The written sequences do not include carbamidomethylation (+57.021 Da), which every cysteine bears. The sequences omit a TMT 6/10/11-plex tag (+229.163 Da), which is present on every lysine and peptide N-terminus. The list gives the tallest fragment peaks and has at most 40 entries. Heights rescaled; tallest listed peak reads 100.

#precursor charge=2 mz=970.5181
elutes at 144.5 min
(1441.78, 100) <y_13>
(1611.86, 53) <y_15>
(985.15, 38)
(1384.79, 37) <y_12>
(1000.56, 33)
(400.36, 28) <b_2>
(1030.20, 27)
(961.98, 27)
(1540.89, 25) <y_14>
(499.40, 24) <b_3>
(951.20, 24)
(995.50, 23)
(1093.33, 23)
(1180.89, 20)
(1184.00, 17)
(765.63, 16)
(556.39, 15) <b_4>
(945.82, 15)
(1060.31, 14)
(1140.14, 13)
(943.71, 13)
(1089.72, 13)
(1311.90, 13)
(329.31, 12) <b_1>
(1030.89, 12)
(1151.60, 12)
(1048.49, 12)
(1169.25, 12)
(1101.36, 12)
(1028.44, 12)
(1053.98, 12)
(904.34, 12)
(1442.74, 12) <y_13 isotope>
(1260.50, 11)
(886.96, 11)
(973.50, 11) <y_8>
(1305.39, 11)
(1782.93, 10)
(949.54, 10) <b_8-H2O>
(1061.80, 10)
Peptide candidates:
* VAVGPNTVMSFYNGVR | 0.90
PTMs: only the fixed ones; Chemical formula: C84[13C]4H139N22[15N]O24S; Monoisotopic mass: 1939.0189 Da; Precursor mass error: +1.4 ppm; Matched intensity: 41%; Backbone bonds with an ion: 5 of 15; Protein: Histone-lysine N-methyltransferase SETD7 (SETD7, Q8WTS6); Residues: 234-249; Precursor neutral mass: 1939.022 Da

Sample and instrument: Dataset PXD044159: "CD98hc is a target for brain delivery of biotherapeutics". Species sampled: Homo sapiens. The digesting enzyme was trypsin. Instrument: Orbitrap Fusion; fragmentation: CID. The fragment scans are low resolution (about ±0.5 m/z).